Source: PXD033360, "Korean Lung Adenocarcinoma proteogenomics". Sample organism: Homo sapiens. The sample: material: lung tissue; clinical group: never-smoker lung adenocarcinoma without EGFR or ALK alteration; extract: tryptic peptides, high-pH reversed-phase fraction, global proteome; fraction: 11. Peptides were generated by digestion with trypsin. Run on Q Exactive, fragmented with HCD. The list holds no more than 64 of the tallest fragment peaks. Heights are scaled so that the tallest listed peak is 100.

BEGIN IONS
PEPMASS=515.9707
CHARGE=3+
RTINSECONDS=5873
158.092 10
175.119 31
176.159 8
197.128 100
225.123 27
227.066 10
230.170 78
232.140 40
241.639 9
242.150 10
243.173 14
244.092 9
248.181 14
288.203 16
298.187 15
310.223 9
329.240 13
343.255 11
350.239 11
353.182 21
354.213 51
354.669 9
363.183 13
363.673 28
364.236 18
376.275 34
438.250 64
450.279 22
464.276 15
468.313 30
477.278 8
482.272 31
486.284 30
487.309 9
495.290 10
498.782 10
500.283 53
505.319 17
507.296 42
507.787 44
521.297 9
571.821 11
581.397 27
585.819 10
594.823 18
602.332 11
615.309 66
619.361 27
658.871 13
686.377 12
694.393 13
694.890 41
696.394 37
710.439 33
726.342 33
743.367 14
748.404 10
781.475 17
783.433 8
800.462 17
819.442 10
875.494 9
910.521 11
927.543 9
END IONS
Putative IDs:
  (+229.16)-VRIEAENEK(+229.16) - 99%
Mods: a TMT 6/10/11-plex tag on the N-terminus and a TMT 6/10/11-plex tag on K9; Molecular formula: C61[13C]8H118N16[15N]2O21; Precursor error: -1.6 ppm; Bonds covered: 7 of 8; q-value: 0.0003; Order not fixed by the main ion series: I3-E4
Annotated peaks:
y1	376.275
y2	505.319
y3	619.361
y4	748.404
y5	819.442
b1	329.240
b2²⁺	243.173
b4²⁺	364.236
b6	927.543
b6²⁺	464.276
b7²⁺	521.297
b8²⁺	585.819
y2-H2O	487.309
y3-NH3	602.332
b2-NH3	468.313
b3-NH3	581.397
b4-NH3	710.439
b5-NH3	781.475
b6-NH3	910.521
intact tag	230.170